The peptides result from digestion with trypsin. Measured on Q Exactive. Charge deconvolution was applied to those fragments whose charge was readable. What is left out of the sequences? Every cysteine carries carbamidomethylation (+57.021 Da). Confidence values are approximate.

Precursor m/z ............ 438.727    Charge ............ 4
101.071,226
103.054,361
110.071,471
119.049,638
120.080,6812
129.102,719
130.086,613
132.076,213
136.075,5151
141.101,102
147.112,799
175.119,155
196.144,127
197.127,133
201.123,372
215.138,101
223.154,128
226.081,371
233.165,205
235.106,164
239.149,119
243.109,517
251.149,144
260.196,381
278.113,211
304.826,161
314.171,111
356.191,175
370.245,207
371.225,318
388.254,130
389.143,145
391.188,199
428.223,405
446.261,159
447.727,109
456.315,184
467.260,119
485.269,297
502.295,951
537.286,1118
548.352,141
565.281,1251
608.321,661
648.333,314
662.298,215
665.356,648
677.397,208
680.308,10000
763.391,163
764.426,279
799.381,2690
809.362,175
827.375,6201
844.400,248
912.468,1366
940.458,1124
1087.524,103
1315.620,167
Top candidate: VRGDHDFIFYNQLK, 99%
Molecular formula: C81H118N22O22
Theoretical neutral mass: 1750.8791 Da
Explained intensity: 87%
Cleavages seen: 10 of 13
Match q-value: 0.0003
Precursor neutral mass: 1750.879 Da
Identified fragments: immonium Q (101.071), immonium H (110.071), b2-NH3 2+ (120.080), y1-H2O (129.102), y1-NH3 (130.086), immonium Y (136.075), y1 (147.112), b2-NH3 (239.149), int. NQ (243.109), y2 (260.196), int. YN (278.113), int. NQL (356.191), y3-H2O (370.245), y3-NH3 (371.225), y3 (388.254), b4 (428.223), y4-NH3 (485.269), y4 (502.295), a5 (537.286), b5 (565.281), y5-NH3 (648.333), b6-H2O (662.298), y5 (665.356), b6 (680.308), a7 (799.381), b7-H2O (809.362), b7 (827.375), a8 (912.468), b8 (940.458), b9 (1087.524)